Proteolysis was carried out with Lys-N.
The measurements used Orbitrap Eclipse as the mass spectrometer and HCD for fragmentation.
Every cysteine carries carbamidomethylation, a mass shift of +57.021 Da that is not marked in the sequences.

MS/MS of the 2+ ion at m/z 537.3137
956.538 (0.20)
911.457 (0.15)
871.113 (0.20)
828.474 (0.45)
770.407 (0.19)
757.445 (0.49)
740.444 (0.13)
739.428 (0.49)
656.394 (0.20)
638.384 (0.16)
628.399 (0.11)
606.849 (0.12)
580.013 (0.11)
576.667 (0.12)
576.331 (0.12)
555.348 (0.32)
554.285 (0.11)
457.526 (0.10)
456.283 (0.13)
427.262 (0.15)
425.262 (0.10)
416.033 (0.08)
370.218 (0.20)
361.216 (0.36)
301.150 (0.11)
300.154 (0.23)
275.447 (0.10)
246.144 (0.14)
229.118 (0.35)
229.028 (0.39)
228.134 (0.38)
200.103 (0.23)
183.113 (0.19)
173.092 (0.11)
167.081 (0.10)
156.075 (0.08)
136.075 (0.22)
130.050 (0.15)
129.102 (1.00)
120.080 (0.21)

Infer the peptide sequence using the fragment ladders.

The precursor's neutral mass is 1072.613 Da, given m/z 537.3137 and charge 2+.

The b ions, taken from the N-terminus, build up from a proton (1.007):
b ion 456.283: +455.276 = a stretch of undetermined residues
b ion 555.348: +99.065 = V
b ion 656.394: +101.046 = T
b ion 757.445: +101.051 = T
b ion 828.474: +71.029 = A
b ion 956.538: +128.064 = Q
(MH+ - H2O) less the final b ion: 99.07 = V

These singly charged ions give only part of the sequence: <455.276>VTTAQV.

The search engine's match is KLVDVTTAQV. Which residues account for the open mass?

KLVD weighs 455.274, for the gap of 455.276.
The whole peptide comes to 1072.613 Da, against 1072.613 measured.

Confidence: almost certain, 99%
Explained peaks:
| m/z | ion |
|---|---|
| 228.134 | y2-H2O |
| 229.118 | y2-NH3 |
| 246.144 | y2 |
| 300.154 | y3-NH3 |
| 301.150 | int(TAQ) |
| 370.218 | b7-H2O++ |
| 456.283 | b4 |
| 555.348 | b5 |
| 628.399 | a6 |
| 638.384 | b6-H2O |
| 656.394 | b6 |
| 739.428 | b7-H2O |
| 757.445 | b7 |
| 828.474 | b8 |
| 956.538 | b9 |